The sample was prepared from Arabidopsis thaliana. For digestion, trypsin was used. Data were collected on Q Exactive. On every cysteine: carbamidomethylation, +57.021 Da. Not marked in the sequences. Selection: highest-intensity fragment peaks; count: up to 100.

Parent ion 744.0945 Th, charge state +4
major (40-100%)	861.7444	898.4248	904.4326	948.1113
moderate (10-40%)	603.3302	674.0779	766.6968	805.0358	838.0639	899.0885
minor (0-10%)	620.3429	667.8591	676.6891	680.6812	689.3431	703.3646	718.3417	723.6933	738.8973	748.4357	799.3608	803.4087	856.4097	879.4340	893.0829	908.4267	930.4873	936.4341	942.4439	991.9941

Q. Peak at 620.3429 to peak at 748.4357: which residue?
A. The gap is 128.0928, which matches lysine (K), residue mass 128.0950.

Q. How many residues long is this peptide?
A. Its length is 24 residues.

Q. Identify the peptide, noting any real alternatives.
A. MMQAVDEERYDEAAEWRDKLGQFR
Certainty: 0.99

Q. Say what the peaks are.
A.
y9++	603.3302
y5	620.3429
y10++	667.8591
y16+++	680.6812
y11++	703.3646
y17+++	723.6933
y12++	738.8973
y6	748.4357
y18+++	766.6968
y13++	803.4087
y19+++	805.0358
y20+++	838.0639
y21+++	861.7444
y22+++	904.4326
y15++	942.4439
y23+++	948.1113

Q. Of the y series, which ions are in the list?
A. y5, y6, y9, y10, y11, y12, y13, y15, y16, y17, y18, y19, y20, y21, y22 and y23.

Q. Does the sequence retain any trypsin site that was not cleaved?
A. The sequence shows 3: after R9, R17 and K19.

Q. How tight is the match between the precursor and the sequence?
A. The theoretical m/z is 744.0959, which gives an error of -1.9 ppm.

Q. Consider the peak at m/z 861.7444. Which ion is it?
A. m/z 861.7444 = y21+++; the last 21 residues (AVDEERYDEAAEWRDKLGQFR), charge 3+.